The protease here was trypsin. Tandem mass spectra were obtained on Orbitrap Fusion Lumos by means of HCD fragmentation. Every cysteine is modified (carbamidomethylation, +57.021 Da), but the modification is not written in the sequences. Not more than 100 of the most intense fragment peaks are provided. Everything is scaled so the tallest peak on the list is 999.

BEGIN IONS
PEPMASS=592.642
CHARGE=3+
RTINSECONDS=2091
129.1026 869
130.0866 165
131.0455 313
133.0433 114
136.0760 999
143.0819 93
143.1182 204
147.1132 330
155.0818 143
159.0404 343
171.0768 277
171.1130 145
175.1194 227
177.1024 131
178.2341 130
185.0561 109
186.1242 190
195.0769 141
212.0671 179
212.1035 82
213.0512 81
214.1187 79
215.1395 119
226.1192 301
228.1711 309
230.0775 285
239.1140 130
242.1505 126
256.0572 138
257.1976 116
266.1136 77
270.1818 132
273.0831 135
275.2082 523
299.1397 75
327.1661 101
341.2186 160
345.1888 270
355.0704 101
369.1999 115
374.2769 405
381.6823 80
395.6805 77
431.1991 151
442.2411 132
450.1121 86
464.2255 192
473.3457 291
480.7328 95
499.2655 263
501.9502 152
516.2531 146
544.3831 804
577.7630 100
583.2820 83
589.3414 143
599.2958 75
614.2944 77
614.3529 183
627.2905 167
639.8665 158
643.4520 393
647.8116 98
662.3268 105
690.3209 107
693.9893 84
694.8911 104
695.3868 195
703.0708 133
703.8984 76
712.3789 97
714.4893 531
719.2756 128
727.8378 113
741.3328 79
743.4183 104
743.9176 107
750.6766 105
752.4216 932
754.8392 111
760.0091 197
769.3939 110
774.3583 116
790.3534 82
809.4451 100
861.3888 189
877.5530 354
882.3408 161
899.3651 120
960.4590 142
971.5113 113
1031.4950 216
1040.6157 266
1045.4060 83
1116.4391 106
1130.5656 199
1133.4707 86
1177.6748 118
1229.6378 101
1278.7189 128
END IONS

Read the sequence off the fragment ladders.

Precursor m/z = 592.642, charge = 3+, neutral mass = 1774.904 Da.

Here is the y series, read from the C-terminus and starting from water plus a proton (19.018):
y1 147.1132: +128.0954 = K
y2 275.2082: +128.0950 = K
y3 374.2769: +99.0687 = V
y4 473.3457: +99.0688 = V
y5 544.3831: +71.0374 = A
y6 643.4520: +99.0689 = V
y7 714.4893: +71.0373 = A
y8 877.5530: +163.0637 = Y
y9 1040.6157: +163.0627 = Y
y10 1177.6748: +137.0591 = H
y11 1278.7189: +101.0441 = T
Delta mass, final y ion to intact peptide (MH+): 497.19 = a gap of unknown composition

b ions: N-terminus first, starting mass one proton (1.007):
b1 159.0404: +158.0331 = D with the terminal +43.01
b2 273.0831: +114.0427 = N
b(n) 899.3651: +626.2820 = a gap of unknown composition
b(n) 1133.4707: +234.1056 = a gap, perhaps A + Y, or F + S, or H + P

b 273.0831 plus y 1278.7189 differs from the neutral mass plus two protons by 225.12 = a gap, perhaps P + Q

Reading, N- to C-terminus: [Carbamyl]-DN<225.12>THYYAVAVVKK (unresolved stretches are given as masses).

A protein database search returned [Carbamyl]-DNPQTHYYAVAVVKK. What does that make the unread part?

- PQ: calculated 225.111, observed 225.12
Whole peptide: calculated 1774.900 Da, measured 1774.904.

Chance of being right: 85%
Labelled peaks: 147.11: y(1) | 275.21: y(2) | 374.28: y(3) | 473.35: y(4) | 544.38: y(5) | 643.45: y(6) | 714.49: y(7) | 877.55: y(8) | 1040.62: y(9) | 1177.67: y(10) | 589.34: y(10)^2 | 1278.72: y(11) | 639.87: y(11)^2 | 703.90: y(12)^2 | 752.42: y(13)^2 | 501.95: y(13)^3 | 809.45: y(14)^2 | 159.04: b(1) | 273.08: b(2) | 899.37: b(7) | 1133.47: b(9) | 129.10: y(1)-H2O | 130.09: y(1)-NH3 | 257.20: y(2)-H2O | 694.89: y(12)-H2O^2 | 695.39: y(12)-NH3^2 | 743.42: y(13)-H2O^2 | 256.06: b(2)-NH3 | 719.28: b(6)-NH3 | 882.34: b(7)-NH3 | 1045.41: b(8)-NH3 | 1116.44: b(9)-NH3 | 131.05: a(1) | 143.12: internal AV-CO | 171.11: internal AV | 212.10: internal NP | 226.12: internal PQ | 228.17: internal VK | 239.11: internal TH | 242.15: internal AVA | 270.18: internal VAV | 327.17: internal PQT | 341.22: internal AVAV | 464.23: internal PQTH | 627.29: internal PQTHY | 790.35: internal PQTHYY | 136.08: immonium Y | 743.92: y(13)-H2O^2+i